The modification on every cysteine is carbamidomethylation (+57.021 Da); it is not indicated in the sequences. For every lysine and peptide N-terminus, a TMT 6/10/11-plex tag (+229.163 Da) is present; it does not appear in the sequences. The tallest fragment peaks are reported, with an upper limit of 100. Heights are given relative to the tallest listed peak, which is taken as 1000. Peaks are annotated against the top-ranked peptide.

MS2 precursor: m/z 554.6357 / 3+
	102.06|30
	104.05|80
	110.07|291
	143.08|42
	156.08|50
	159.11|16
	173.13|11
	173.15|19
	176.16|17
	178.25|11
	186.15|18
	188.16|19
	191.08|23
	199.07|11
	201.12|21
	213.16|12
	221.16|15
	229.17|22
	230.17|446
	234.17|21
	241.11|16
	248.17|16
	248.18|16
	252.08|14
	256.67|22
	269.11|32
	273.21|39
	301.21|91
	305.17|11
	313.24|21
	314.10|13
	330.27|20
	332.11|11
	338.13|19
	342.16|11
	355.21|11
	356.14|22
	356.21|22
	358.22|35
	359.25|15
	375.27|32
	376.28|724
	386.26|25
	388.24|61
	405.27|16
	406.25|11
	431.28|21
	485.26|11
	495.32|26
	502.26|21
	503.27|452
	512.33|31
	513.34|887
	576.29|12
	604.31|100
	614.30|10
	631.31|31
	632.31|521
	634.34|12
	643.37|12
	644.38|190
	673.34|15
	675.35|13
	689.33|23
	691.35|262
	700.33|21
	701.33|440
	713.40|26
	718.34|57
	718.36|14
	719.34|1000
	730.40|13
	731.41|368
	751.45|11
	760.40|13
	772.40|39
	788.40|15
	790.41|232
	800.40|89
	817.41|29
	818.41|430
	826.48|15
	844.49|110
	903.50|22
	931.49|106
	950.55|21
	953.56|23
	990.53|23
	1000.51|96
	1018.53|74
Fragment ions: 102.06: imm(E), 104.05: imm(M), 110.07: imm(H), 173.13: int(LS-CO), 201.12: int(LS), 213.16: int(VL), 230.17: cleaved tag, 241.11: int(MH-CO), 269.11: int(MH), 273.21: a(1), 301.21: b(1), 314.10: int(SDE-H2O), 332.11: int(SDE), 338.13: int(SMH-H2O), 356.14: int(SMH), 359.25: y(1)-NH3, 376.28: y(1), 388.24: b(2), 485.26: b(3)-H2O, 495.32: y(2)-H2O, 503.27: b(3), 513.34: y(2), 604.31: a(4), 614.30: b(4)-H2O, 632.31: b(4), 644.38: y(3), 691.35: a(5), 701.33: b(5)-H2O, 713.40: y(4)-H2O, 719.34: b(5), 731.41: y(4), 790.41: a(6), 800.40: b(6)-H2O, 818.41: b(6), 826.48: y(5)-H2O, 844.49: y(5), 903.50: a(7), 931.49: b(7), 990.53: a(8), 1000.51: b(8)-H2O, 1018.53: b(8)
Leading candidate: ASDESVLSMHK - 99%
Chemical formula: C65[13C]8H122N16[15N]2O23S | Theoretical neutral mass: 1660.8860 Da | Error: -0.4 ppm | Backbone bonds with an ion: 10 of 10 | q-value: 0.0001 | Observed mass: 1660.885 Da | Residues the ladder does not order: none

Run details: Material from Homo sapiens was analysed. Conditions of this sample: material: secretome (cell culture supernatant). The digestion used trypsin. The instrument in this experiment was Q Exactive.